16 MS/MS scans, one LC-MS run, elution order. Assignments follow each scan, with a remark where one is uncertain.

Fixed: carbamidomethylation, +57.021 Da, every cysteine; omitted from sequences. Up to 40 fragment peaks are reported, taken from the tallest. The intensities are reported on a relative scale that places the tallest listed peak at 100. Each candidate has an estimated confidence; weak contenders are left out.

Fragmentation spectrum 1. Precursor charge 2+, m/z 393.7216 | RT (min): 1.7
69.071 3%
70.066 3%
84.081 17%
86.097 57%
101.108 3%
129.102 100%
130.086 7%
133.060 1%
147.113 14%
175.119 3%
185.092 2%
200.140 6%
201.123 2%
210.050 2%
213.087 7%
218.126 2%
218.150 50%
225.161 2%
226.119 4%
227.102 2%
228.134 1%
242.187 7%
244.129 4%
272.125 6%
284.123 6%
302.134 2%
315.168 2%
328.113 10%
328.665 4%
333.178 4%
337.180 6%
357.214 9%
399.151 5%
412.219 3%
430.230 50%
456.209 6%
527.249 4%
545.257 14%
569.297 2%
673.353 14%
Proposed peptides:
  IKDPDAK 98%
Error: +0.4 ppm
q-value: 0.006
Measured neutral mass: 785.429 Da
Fragment annotation:
70.066 → imm P
84.081 → imm K-NH3
86.097 → imm L/I
101.108 → imm K
129.102 → y1-H2O
130.086 → y1-NH3
147.113 → y1
185.092 → internal DP-CO
200.140 → y2-H2O
201.123 → y2-NH3
213.087 → internal DP
218.150 → y2
225.161 → b2-NH3
242.187 → b2
244.129 → internal KD
284.123 → internal PDA
315.168 → y3-H2O
328.113 → internal DPD
328.665 → y6-NH3++
333.178 → y3
337.180 → y6++
357.214 → b3
399.151 → internal DPDA
412.219 → y4-H2O
430.230 → y4
456.209 → internal KDPD
527.249 → y5-H2O
545.257 → y5
569.297 → b5
673.353 → y6

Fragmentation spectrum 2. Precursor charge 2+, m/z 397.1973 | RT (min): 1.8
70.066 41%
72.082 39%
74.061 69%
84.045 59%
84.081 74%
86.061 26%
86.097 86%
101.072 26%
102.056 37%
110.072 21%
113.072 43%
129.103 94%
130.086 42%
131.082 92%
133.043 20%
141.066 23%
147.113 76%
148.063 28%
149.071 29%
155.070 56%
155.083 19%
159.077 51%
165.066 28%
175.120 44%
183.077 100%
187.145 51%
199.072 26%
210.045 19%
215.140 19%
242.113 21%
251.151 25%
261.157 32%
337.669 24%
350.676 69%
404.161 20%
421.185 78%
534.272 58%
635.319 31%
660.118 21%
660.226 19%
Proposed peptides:
  GTTICNK 95%
Error: +0.1 ppm
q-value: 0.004
Measured neutral mass: 792.380 Da
Fragment annotation:
74.061 → imm T
84.081 → imm K-NH3
86.097 → imm L/I
129.103 → y1-H2O
130.086 → y1-NH3
131.082 → a2
133.043 → imm C(cam)
141.066 → b2-H2O
147.113 → y1
159.077 → b2
242.113 → b3-H2O
261.157 → y2
404.161 → y3-NH3
421.185 → y3
534.272 → y4
635.319 → y5

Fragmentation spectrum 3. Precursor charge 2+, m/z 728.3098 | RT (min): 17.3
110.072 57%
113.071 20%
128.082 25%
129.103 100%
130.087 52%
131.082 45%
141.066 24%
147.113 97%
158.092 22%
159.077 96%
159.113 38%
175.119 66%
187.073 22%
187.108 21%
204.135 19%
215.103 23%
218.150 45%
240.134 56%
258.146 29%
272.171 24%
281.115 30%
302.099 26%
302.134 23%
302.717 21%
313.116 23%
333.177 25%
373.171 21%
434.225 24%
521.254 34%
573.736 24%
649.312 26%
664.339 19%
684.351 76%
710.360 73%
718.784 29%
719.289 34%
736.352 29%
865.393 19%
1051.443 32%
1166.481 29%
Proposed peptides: not identified
Measured neutral mass: 1454.605 Da

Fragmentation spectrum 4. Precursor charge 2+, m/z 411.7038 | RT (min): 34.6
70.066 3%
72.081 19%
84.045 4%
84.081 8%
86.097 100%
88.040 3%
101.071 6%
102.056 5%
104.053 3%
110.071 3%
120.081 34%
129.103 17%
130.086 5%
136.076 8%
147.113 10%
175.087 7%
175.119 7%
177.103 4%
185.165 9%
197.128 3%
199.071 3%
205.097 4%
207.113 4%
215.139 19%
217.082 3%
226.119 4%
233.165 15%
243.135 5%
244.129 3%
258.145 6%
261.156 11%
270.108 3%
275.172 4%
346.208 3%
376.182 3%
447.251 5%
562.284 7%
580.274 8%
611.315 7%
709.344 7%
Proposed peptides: no confident match
Measured neutral mass: 821.393 Da

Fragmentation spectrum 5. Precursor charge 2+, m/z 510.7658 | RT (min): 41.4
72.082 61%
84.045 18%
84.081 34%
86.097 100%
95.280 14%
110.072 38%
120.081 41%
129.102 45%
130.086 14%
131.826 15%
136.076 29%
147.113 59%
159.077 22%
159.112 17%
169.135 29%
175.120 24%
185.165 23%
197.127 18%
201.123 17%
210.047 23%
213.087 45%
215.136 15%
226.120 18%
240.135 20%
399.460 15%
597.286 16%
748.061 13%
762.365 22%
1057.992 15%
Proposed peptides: not identified
Measured neutral mass: 1019.517 Da

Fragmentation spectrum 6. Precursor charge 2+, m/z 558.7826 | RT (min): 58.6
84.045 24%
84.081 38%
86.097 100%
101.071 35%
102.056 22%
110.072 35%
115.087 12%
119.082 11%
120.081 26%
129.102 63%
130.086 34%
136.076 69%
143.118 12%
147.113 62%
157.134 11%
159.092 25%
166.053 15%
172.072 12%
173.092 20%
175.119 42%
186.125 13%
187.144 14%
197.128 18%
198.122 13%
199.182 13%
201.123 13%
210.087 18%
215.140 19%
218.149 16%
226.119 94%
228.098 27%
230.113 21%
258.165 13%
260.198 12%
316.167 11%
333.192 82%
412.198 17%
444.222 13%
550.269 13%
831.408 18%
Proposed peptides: no confident match
Measured neutral mass: 1115.551 Da

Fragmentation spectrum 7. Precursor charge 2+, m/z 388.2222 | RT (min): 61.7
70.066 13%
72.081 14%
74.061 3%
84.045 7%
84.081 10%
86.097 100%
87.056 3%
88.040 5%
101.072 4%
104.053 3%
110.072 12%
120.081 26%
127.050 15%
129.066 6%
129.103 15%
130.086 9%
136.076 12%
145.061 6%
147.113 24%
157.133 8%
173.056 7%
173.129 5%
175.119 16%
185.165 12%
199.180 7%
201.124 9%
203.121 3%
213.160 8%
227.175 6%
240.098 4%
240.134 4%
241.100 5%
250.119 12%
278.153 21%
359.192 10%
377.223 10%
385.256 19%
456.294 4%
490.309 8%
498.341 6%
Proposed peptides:
  GDIIVMK 85%
Error: -1.4 ppm
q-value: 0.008
Measured neutral mass: 774.430 Da
Fragment annotation:
72.081 → imm V
84.081 → imm K-NH3
86.097 → imm L/I
88.040 → imm D
104.053 → imm M
129.103 → y1-H2O
130.086 → y1-NH3
145.061 → a2
147.113 → y1
173.056 → b2
185.165 → internal IV-CO
199.180 → internal II-CO
213.160 → internal IV
227.175 → internal II
278.153 → y2
377.223 → y3
490.309 → y4

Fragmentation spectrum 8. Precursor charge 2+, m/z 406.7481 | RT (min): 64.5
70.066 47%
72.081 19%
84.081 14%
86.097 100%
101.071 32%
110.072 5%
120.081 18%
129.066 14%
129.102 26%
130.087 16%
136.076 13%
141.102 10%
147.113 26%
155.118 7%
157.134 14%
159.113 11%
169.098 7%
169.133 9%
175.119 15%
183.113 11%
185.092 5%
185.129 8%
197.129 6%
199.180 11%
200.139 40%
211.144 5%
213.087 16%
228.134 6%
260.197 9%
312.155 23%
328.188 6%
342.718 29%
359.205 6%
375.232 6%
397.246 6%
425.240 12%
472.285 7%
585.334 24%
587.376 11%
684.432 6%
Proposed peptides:
  GAPDVLIK 60%
Measured neutral mass: 811.482 Da
Fragment annotation:
70.066 → imm P
72.081 → imm V
84.081 → imm K-NH3
86.097 → imm L/I
101.071 → a2
129.066 → b2
129.102 → y1-H2O
130.087 → y1-NH3
141.102 → internal AP-CO
147.113 → y1
169.098 → internal AP
185.092 → internal PD-CO
213.087 → internal PD
260.197 → y2
312.155 → internal PDV
328.188 → internal DVL
342.718 → y6++
425.240 → internal PDVL
587.376 → y5
684.432 → y6

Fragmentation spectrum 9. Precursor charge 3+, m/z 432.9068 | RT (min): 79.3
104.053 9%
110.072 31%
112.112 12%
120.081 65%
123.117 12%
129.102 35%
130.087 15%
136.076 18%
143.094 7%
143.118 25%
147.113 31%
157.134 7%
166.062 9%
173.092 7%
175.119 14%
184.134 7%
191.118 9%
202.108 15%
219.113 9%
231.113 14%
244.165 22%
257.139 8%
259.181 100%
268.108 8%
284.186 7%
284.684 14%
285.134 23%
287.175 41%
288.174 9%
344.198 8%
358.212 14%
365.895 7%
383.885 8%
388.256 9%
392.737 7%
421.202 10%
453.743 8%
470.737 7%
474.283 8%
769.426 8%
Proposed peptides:
  FHLDGRDVLPK 90%
Error: -0.0 ppm
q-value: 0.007
Measured neutral mass: 1295.699 Da
Fragment annotation:
110.072 → imm H
120.081 → imm F
129.102 → y1-H2O
130.087 → y1-NH3
147.113 → y1
244.165 → y2
257.139 → a2
285.134 → b2
383.885 → y10+++
392.737 → y7++
421.202 → b7++
470.737 → b8++

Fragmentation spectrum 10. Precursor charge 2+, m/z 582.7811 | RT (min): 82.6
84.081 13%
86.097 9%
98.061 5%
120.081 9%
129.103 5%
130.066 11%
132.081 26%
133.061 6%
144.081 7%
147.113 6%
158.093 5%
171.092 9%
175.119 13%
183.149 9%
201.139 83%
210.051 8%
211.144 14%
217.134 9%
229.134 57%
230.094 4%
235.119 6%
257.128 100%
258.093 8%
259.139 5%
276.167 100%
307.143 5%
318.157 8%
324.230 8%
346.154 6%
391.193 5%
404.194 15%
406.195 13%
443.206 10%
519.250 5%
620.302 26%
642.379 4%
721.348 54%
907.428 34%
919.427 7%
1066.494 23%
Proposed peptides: not identified
Measured neutral mass: 1163.548 Da

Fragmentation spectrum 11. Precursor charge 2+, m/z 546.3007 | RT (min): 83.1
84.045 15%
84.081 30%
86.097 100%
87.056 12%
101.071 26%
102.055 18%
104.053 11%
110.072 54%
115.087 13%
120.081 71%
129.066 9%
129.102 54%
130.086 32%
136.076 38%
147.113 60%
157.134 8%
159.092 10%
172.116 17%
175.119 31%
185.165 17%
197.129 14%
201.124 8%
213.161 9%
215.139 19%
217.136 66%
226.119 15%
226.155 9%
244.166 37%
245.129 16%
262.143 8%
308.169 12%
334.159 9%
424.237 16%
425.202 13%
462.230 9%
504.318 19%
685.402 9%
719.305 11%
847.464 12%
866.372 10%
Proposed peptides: no confident match
Measured neutral mass: 1090.587 Da

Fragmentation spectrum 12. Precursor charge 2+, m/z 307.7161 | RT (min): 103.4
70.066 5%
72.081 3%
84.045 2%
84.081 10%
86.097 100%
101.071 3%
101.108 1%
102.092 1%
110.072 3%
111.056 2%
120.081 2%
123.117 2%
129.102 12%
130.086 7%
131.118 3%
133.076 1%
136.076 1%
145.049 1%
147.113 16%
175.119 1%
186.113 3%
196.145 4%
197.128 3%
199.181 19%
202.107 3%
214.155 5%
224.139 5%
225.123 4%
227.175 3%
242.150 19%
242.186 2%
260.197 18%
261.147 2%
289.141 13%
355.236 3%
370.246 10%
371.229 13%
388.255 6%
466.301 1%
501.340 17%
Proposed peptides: unassigned
Measured neutral mass: 613.418 Da

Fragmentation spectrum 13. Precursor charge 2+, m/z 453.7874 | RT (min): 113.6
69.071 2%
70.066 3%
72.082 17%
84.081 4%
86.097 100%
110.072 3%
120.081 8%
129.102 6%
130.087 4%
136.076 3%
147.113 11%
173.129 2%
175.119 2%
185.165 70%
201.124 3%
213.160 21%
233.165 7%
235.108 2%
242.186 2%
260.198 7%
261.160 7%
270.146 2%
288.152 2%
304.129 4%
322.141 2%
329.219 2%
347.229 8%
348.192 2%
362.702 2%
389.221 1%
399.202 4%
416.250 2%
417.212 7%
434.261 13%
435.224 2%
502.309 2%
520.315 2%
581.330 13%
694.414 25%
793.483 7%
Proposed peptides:
  IVLFSSLK 99%
Error: +1.8 ppm
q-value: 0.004
Measured neutral mass: 905.560 Da
Fragment annotation:
72.082 → imm V
84.081 → imm K-NH3
86.097 → imm L/I
120.081 → imm F
129.102 → y1-H2O
130.087 → y1-NH3
147.113 → y1
173.129 → internal SL-CO
185.165 → a2
201.124 → internal SL
213.160 → b2
233.165 → internal LF-CO
235.108 → internal FS
242.186 → y2-H2O
260.198 → y2
261.160 → internal LF
304.129 → internal FSS-H2O
322.141 → internal FSS
329.219 → y3-H2O
347.229 → y3
348.192 → internal LFS
416.250 → y4-H2O
434.261 → y4
435.224 → internal LFSS
581.330 → y5
694.414 → y6
793.483 → y7

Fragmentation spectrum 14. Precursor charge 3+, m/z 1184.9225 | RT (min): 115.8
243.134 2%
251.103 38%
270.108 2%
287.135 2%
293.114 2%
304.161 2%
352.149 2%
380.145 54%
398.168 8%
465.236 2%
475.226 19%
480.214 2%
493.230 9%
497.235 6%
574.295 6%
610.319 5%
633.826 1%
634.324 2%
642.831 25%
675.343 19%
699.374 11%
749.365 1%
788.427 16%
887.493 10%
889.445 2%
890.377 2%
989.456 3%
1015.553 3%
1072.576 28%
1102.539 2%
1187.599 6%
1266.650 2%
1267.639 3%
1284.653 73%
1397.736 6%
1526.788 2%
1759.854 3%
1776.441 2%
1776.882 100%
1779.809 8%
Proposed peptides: unassigned
Measured neutral mass: 3551.746 Da

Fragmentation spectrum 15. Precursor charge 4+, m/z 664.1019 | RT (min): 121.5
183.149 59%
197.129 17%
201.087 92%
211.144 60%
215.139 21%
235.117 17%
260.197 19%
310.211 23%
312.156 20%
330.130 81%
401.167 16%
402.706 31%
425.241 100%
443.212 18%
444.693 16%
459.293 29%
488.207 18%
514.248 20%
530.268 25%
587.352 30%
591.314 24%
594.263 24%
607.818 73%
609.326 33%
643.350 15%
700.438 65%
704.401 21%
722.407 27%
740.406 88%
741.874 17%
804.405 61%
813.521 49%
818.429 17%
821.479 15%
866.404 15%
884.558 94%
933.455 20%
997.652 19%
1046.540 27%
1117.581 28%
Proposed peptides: no peptide assigned
Measured neutral mass: 2652.378 Da

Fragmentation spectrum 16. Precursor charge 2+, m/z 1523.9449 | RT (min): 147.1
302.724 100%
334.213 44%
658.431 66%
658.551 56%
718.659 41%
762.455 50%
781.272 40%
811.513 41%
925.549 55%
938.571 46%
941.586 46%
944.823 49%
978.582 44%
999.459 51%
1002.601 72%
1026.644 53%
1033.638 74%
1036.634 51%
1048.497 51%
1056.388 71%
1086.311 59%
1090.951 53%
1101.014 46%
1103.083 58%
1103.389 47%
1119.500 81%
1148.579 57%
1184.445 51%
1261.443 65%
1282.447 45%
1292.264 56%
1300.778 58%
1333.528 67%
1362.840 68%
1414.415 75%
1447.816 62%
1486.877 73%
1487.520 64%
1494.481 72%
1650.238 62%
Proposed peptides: no confident match
Measured neutral mass: 3045.875 Da

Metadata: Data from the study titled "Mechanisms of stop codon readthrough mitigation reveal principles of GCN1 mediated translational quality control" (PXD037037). The study covers Caenorhabditis elegans and Homo sapiens. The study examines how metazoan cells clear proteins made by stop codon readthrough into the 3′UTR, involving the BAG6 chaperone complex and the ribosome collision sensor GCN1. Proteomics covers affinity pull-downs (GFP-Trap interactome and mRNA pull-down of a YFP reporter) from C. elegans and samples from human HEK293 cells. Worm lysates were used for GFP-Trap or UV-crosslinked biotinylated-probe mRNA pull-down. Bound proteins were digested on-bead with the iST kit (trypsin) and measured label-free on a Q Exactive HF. Proteolytic enzyme: trypsin. Data were collected with HCD fragmentation on Q Exactive HF.